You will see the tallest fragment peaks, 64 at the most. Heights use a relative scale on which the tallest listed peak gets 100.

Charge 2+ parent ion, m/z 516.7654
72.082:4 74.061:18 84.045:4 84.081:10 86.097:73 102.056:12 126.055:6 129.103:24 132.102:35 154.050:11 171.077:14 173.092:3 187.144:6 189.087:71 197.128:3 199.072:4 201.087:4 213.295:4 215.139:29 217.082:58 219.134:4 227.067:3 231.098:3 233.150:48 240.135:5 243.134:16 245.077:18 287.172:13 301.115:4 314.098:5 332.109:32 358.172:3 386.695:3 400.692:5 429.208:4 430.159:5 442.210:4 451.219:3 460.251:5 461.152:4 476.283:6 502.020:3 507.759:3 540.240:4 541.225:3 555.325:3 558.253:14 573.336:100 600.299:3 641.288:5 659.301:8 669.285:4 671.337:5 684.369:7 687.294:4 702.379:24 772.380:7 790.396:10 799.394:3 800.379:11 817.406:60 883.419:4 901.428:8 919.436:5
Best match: IEKNDAETL (firm)
Molecular formula: C43H73N11O18
Calculated monoisotopic mass: 1031.5135 Da
Precursor error: +2.7 ppm
Intensity explained: 38%
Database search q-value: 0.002
Taxon: Homo sapiens
Identified fragments: y1 132.10, y2 233.15, y7 790.40, y8 919.44, b2 243.13, b5 600.30, b6 671.34, b7 800.38, b7++ 400.69, b8 901.43, b8++ 451.22, y7-H2O 772.38, y7-H2O++ 386.70, b8-H2O 883.42, b8-H2O++ 442.21, a2 215.14, parent-H2O++ 507.76, int. NDA 301.12, int. KND 358.17, int. KNDA 429.21, int. NDAE 430.16, imm(T) 74.06, imm(E-H2O) 84.05, imm(K-NH3) 84.08, imm(L/I) 86.10, imm(E) 102.06
Likely interfering peptide: SEDEPTRSL, charge 2, m/z 517.24; its peaks: b2 217.08, y2 219.13, b3 332.11, b4 461.15, y4 476.28, y5 573.34, y6 702.38, y7 817.41

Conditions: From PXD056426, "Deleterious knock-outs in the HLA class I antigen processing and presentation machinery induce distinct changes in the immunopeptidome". Biological source: Homo sapiens. HLA-I complexes immunoprecipitated with cross-linked W6/32 antibody from 10^8 cells, C18 desalting, iRT spike-in; Easy-nLC 1200 with 450 mm C18 column, 120 min gradient, Q Exactive HF-X, DDA Top20 and DIA. Recorded for this sample: strain: HAP1; material: cultured cells; extract: HLA class I immunopeptides (W6/32 immunoprecipitation). Digestion protocol: none (no protease). Method used for fragmentation: HCD.